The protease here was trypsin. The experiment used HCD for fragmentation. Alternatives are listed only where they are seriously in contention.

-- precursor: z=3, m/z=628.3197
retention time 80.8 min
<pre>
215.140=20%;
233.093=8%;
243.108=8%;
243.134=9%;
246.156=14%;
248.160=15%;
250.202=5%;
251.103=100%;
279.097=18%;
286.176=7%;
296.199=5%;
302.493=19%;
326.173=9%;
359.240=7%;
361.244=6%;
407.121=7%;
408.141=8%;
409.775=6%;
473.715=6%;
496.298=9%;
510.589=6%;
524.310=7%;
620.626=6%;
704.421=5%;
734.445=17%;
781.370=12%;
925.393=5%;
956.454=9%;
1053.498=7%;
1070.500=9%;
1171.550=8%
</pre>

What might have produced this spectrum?
1) AITIANQTNC(cys)PLYITK: 90%

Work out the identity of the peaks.
248.160 = y2, 286.176 = b3, 361.244 = y3, 524.310 = y4, 734.445 = y6, 956.454 = y7, 1070.500 = y8, 1171.550 = y9

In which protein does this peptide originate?
Dihydropyrimidinase-related protein 2 (DPYSL2, Q16555), residues 239 to 254.